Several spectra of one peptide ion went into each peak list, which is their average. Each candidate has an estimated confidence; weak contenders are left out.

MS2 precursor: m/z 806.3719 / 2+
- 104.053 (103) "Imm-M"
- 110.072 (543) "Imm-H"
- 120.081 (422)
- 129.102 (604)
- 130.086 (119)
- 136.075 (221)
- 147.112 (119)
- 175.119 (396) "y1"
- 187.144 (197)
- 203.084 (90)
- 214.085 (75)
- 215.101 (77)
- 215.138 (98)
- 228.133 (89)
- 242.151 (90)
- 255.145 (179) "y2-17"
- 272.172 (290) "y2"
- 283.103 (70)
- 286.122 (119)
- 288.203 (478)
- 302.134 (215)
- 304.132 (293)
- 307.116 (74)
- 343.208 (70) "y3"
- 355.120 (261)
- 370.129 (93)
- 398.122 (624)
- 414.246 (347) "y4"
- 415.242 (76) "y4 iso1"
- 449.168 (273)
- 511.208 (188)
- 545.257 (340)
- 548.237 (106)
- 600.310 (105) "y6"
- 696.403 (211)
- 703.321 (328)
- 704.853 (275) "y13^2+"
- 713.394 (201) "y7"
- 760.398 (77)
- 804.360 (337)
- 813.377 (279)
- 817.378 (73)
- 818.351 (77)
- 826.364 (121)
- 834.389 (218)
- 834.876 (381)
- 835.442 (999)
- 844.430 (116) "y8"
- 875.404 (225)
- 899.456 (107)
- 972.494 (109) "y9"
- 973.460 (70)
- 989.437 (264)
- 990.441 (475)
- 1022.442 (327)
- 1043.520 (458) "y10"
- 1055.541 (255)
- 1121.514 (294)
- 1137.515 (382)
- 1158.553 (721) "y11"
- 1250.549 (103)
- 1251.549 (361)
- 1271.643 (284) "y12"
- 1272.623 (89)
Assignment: GC[Carbamyl]HLDAQMIADAAPR
Estimated confidence: 99%
Molecular formula: C65H106N22O22S2
Bond coverage: 12 of 14
From protein: Hydrogenase maturation factor HypB (hypB, P0AAN3)
Position in protein: 165-179
Taxon: Escherichia coli
Order not shown by the fragments: G1-C2, A10-D11

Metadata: Source organism: Escherichia coli. Note that fragmentation was by HCD.